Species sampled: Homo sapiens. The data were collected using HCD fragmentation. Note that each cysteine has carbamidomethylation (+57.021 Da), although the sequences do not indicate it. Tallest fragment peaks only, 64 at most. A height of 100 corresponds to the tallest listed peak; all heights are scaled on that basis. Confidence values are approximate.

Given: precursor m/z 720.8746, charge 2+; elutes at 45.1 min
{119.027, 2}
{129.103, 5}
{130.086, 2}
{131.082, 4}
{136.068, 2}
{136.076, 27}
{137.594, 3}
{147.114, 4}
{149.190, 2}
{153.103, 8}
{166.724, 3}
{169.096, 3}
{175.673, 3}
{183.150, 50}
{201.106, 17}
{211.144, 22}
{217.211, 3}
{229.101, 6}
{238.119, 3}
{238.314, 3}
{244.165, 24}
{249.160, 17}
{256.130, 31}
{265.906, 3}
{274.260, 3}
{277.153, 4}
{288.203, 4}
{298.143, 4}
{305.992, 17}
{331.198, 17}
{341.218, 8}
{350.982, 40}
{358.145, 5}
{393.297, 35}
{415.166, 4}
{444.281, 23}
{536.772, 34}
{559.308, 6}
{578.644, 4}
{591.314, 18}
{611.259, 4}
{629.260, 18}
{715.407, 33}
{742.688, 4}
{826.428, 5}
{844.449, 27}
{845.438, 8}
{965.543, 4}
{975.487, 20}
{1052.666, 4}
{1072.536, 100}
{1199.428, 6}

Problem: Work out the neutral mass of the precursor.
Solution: Result 1439.735 Da; calc: (m/z − 1.00728) × 2.

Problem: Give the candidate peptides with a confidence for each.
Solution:
1. SAPLPMEGVDISPK | confident, 99%

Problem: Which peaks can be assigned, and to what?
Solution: y1-H2O (129.103), y1-NH3 (130.086), a2 (131.082), y1 (147.114), internal AP (169.096), internal PL-CO (183.150), internal PM-CO (201.106), internal PL (211.144), internal PM (229.101), b3-H2O (238.119), y2 (244.165), b3 (256.130), y3 (331.198), internal PME (358.145), internal PMEG (415.166), y4 (444.281), y10²⁺ (536.772), y5 (559.308), internal PMEGVD (629.260), y7 (715.407), y8-H2O (826.428), y8 (844.449), y9 (975.487), y10 (1072.536)

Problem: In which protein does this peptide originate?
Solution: Peptidyl-prolyl cis-trans isomerase FKBP4 (FKBP4, Q02790), residues 15 to 28.